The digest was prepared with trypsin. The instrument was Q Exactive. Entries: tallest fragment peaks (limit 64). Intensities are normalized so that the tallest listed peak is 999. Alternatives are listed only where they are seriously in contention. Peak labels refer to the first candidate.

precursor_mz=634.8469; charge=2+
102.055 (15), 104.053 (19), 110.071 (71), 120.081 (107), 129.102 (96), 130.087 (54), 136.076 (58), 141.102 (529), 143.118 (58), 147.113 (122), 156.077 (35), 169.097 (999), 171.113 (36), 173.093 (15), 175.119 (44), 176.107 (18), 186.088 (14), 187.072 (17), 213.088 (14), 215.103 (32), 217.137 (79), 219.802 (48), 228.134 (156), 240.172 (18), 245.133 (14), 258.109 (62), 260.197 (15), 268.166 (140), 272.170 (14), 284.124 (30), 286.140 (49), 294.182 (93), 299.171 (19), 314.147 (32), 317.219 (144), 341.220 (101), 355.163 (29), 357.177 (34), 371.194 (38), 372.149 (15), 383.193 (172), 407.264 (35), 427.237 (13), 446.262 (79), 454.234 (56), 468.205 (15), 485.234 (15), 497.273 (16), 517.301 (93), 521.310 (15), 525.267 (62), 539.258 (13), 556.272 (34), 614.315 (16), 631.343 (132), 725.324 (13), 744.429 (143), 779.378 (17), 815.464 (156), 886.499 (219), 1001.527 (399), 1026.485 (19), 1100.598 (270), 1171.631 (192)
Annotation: 102.055 imm E; 129.102 y1-H2O; 130.087 y1-NH3; 141.102 a2; 143.118 internal AV-CO; 147.113 y1; 169.097 b2; 171.113 internal AV; 186.088 internal NA; 187.072 internal DA; 215.103 internal VD; 228.134 internal LN; 240.172 a3; 258.109 internal DAA; 260.197 y2; 268.166 b3; 286.140 internal AVD; 299.171 internal ALN; 317.219 y3; 357.177 internal AVDA; 371.194 internal DAAL; 383.193 b4; 446.262 y4; 454.234 b5; 497.273 a6; 517.301 y5; 525.267 b6; 614.315 y6-NH3; 631.343 y6; 744.429 y7; 815.464 y8; 886.499 y9; 1001.527 y10; 1100.598 y11; 1171.631 y12
First choice: PAVDAALNAEGLK (confidence 99%)
Elemental formula: C55H93N15O19 | Mass error: +1.6 ppm | Backbone bonds with an ion: 12 of 12 | Measured neutral mass: 1267.679 Da | Residues whose order the peaks leave open: none